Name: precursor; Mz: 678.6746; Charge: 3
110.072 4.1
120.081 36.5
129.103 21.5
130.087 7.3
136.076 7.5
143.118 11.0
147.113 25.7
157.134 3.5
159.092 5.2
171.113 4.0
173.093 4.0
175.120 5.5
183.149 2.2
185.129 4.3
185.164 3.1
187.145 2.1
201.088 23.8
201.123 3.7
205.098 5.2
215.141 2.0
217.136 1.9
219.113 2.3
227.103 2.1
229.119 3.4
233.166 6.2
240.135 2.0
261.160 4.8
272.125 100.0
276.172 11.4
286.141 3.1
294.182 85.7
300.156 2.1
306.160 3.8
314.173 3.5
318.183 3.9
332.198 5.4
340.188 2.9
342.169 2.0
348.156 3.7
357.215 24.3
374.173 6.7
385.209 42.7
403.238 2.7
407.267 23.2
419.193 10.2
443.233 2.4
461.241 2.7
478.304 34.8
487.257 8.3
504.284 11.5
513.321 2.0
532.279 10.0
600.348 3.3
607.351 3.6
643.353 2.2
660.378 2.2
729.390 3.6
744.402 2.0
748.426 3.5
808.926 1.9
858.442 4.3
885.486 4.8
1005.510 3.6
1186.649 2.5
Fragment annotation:
ion	m/z
y1	175.120
y4	513.321
y5	600.348
y6	729.390
y7	858.442
y8	1005.510
b2	171.113
b4	357.215
b3-H2O	240.135
a2	143.118
F immonium	120.081
Best candidate: GISVEAPFEVFEESPQLR 0.90
Chemical formula: C92H140N22O30 | Calculated monoisotopic mass: 2033.0106 Da | Error: -4.2 ppm | Explained intensity: 15% | Bond coverage: 8 of 17 | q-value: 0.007 | Residues the ladder does not order: G1-I2, S3-V4, E5-V10, P15-L17
Looks chimeric with: FGIVEGLMTTVHSLTATQK/3 at m/z 678.36, with y1 147.113, b2 205.098, b3 318.183, y7 748.426, y8 885.486, y11 1186.649

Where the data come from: Enzyme used for proteolysis: trypsin. For these spectra the fragmentation method was HCD.